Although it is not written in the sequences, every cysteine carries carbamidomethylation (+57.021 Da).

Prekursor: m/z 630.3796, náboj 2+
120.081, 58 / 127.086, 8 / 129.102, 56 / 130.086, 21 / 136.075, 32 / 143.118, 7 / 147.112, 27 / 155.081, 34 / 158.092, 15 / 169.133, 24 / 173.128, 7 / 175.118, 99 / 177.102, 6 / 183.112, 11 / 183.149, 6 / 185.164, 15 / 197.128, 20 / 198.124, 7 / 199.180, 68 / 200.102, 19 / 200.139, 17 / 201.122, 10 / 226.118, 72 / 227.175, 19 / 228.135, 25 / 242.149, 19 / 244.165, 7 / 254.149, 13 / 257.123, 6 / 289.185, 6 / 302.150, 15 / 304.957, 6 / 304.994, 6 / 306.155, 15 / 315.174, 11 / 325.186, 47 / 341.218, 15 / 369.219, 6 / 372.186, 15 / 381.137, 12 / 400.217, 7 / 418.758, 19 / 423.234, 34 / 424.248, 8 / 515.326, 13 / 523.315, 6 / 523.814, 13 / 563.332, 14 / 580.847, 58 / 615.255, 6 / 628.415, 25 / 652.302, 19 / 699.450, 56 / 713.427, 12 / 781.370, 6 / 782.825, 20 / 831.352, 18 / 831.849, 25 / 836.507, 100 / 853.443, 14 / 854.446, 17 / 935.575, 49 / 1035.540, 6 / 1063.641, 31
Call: VPQVHALNILR
ID confidence: 0.99
Close rivals: none in contention
Modified residues: none
Formula: C57H98N18O14
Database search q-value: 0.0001
Measured neutral mass: 1258.745 Da
Assignments: y1 175.118; y4 515.326; y5 628.415; y6 699.450; y7 836.507; y7 2+ 418.758; y8 935.575; y9 1063.641; y10 2+ 580.847; b2 197.128; b3 325.186; y1-NH3 158.092; a2 169.133; int(LNI) 341.218

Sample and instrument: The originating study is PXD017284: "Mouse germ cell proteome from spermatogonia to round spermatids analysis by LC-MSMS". The sample under study is from Mus musculus. The sample: material: male germ cells; fraction: fraction 5. Protease for the digest: trypsin. How were the spectra acquired? On Q Exactive HF, using HCD.